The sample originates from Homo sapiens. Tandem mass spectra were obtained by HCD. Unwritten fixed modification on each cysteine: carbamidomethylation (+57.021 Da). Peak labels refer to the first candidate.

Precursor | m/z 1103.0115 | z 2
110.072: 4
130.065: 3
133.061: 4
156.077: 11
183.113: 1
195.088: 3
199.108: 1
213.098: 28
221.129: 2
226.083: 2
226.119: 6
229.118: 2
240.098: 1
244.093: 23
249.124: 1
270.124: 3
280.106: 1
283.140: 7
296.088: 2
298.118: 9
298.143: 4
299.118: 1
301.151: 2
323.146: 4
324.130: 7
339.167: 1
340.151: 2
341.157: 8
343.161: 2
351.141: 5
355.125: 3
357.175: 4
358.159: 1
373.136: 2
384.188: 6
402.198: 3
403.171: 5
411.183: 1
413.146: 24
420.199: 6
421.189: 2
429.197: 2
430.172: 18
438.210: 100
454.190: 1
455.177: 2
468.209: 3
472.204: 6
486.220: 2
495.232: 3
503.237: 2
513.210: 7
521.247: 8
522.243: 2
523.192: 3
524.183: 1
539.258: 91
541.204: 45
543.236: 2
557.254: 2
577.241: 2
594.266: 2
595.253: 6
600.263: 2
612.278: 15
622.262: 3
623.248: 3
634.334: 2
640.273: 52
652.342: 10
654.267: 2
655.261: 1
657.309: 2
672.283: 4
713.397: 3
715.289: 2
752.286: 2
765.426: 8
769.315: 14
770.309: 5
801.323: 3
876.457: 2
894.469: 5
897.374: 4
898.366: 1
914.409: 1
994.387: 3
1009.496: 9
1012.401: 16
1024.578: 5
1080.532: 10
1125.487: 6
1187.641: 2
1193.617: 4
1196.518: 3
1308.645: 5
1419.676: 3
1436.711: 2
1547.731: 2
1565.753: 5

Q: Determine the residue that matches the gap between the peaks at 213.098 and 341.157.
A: Observed difference: 128.059. Matching residue: glutamine (Q). Residue mass: 128.059.

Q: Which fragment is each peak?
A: 156.08 -> y1 | 213.10 -> y2 | 341.16 -> y3 | 438.21 -> y4 | 539.26 -> y5 | 652.34 -> y6 | 765.43 -> y7 | 894.47 -> y8 | 1009.50 -> y9 | 1080.53 -> y10 | 1193.62 -> y11 | 1308.65 -> y12 | 1436.71 -> y13 | 1565.75 -> y14 | 298.12 -> b2 | 413.15 -> b3 | 541.20 -> b4 | 640.27 -> b5 | 769.32 -> b6 | 897.37 -> b7 | 1012.40 -> b8 | 1125.49 -> b9 | 1196.52 -> b10 | 195.09 -> y2-H2O | 323.15 -> y3-H2O | 324.13 -> y3-NH3 | 420.20 -> y4-H2O | 521.25 -> y5-H2O | 634.33 -> y6-H2O | 876.46 -> y8-H2O | 1419.68 -> y13-NH3 | 1547.73 -> y14-H2O | 280.11 -> b2-H2O | 523.19 -> b4-H2O | 524.18 -> b4-NH3 | 622.26 -> b5-H2O | 623.25 -> b5-NH3 | 752.29 -> b6-NH3 | 994.39 -> b8-H2O | 270.12 -> a2 | 513.21 -> a4 | 612.28 -> a5 | 199.11 -> internal-TP | 226.12 -> internal-PQ | 229.12 -> internal-VE | 244.09 -> internal-DQ | 283.14 -> internal-PQG | 339.17 -> internal-QVE-H2O | 340.15 -> internal-DEL-H2O | 343.16 -> internal-DQV | 355.13 -> internal-EQD-H2O | 357.18 -> internal-QVE | 358.16 -> internal-DEL | 373.14 -> internal-EQD | 384.19 -> internal-TPQG | 429.20 -> internal-LADE | 430.17 -> internal-WDQ | 472.20 -> internal-DQVE | 486.22 -> internal-EQDL | 110.07 -> H immonium

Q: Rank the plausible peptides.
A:
* (pyro)-QWDQVEQDLADELITPQGH (very strong, 99%)

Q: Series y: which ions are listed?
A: y1, y2, y3, y4, y5, y6, y7, y8, y9, y10, y11, y12, y13 and y14.

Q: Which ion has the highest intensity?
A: The peak at m/z 438.210 is the ion y4, which here means the last 4 residues (PQGH), charge 1+.

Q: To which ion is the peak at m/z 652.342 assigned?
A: The signal at m/z 652.342 is annotated y6: the last 6 residues (ITPQGH), charge 1+.